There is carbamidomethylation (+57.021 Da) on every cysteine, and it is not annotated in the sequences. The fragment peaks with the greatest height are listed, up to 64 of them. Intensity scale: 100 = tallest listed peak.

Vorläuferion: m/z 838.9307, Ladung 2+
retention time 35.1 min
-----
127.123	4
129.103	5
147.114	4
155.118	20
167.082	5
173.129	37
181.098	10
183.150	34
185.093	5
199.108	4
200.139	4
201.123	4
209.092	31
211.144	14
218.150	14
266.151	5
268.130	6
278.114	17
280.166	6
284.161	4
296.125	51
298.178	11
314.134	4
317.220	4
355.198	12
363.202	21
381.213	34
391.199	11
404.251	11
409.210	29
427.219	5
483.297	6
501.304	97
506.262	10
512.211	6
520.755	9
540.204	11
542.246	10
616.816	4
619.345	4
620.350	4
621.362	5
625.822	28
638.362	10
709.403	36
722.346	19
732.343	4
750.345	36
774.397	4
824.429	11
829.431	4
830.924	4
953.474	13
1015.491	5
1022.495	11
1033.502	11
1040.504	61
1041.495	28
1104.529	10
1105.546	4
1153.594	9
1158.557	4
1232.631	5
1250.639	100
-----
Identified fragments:
| m/z | ion |
|---|---|
| 147.114 | y1 +K |
| 218.150 | y2 +A |
| 317.220 | y3 +V |
| 404.251 | y4 +S |
| 501.304 | y5 +P |
| 638.362 | y6 +H |
| 709.403 | y7 +A |
| 824.429 | y8 +D |
| 953.474 | y9 +E |
| 1040.504 | y10 +S |
| 520.755 | y10(2+) |
| 1153.594 | y11 +L |
| 1250.639 | y12 +P |
| 625.822 | y12(2+) |
| 314.134 | b3 +Q(deam)PS |
| 427.219 | b4 +L |
| 129.103 | y1-H2O |
| 200.139 | y2-H2O |
| 201.123 | y2-NH3 |
| 483.297 | y5-H2O |
| 620.350 | y6-H2O |
| 1022.495 | y10-H2O |
| 1232.631 | y12-H2O |
| 616.816 | y12-H2O(2+) |
| 209.092 | b2-H2O |
| 296.125 | b3-H2O |
| 409.210 | b4-H2O |
| 506.262 | b5-H2O |
| 619.345 | b6-H2O |
| 1158.557 | b11-H2O |
| 199.108 | a2 |
| 167.082 | internal PS-H2O |
| 183.150 | internal LP-CO |
| 185.093 | internal PS |
| 211.144 | internal LP |
| 266.151 | internal PSV-H2O |
| 280.166 | internal PSL-H2O |
| 284.161 | internal PSV |
| 298.178 | internal PSL |
| 355.198 | internal PSVA |
| 542.246 | internal PLSED |
Leading candidate: Q(deam)PSLPLSEDAHPSVAK, 99%
Modifications: deamidation on Q1
Chemical formula: C73H117N19O26
Precursor mass error: +3.1 ppm
Share of listed intensity explained: 69%
Observed mass: 1675.847 Da

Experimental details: Sample origin: Homo sapiens. Digested with trypsin. The peptide ions were fragmented by HCD.